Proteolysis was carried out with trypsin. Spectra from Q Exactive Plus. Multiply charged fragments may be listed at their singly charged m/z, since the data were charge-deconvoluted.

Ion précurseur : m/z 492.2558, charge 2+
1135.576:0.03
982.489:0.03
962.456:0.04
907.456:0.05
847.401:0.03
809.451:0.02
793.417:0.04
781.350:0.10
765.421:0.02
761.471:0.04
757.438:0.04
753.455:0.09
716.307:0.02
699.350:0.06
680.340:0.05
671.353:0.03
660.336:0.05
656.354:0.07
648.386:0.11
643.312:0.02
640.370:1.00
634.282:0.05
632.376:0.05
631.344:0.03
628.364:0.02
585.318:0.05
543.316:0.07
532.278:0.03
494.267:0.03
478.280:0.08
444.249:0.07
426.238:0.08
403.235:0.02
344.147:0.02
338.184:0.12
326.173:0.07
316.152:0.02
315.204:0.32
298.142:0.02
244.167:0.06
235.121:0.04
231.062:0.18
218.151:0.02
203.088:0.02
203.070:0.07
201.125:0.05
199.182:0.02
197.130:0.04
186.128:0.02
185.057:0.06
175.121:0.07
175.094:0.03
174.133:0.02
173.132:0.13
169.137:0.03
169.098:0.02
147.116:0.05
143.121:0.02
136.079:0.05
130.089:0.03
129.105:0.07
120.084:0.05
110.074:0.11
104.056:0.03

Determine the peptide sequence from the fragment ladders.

Precursor record: m/z 492.2558 | charge 2+ | neutral mass 982.497 Da.

y ladder from the C-terminus, baseline water + proton = 19.018:
y1 147.116: +128.098 = K
y2 218.151: +71.035 = A
y3 315.204: +97.053 = P
y4 444.249: +129.045 = E
y5 543.316: +99.067 = V
y6 640.370: +97.054 = P
y7 753.455: +113.085 = L/I
Intact peptide (MH+) less the final y ion: 230.05 = maybe D + D

Starting from a proton (1.007), the b series reads from the N-terminus:
b2 231.062: +230.055 = maybe D + D
b3 344.147: +113.085 = L/I

Putting the steps together: [230.055 Da]LPVEPAK. This is not a full sequence. L = Leu or Ile.

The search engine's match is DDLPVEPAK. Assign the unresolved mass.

Gap 230.055 -> DD (230.054)
Its calculated mass is 982.497 Da, and the precursor gives 982.497.

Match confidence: almost certain
Peak identities: 130.089 [y1-NH3] | 147.116 [y1] | 169.098 [int(PA)] | 197.130 [int(PV)] | 201.125 [y2-NH3] | 203.070 [a2] | 218.151 [y2] | 231.062 [b2] | 298.142 [int(EPA)] | 315.204 [y3] | 316.152 [a3] | 326.173 [int(DLP)] | 344.147 [b3] | 426.238 [y4-H2O] | 444.249 [y4] | 494.267 [int(PVEPA)] | 543.316 [y5] | 640.370 [y6] | 753.455 [y7]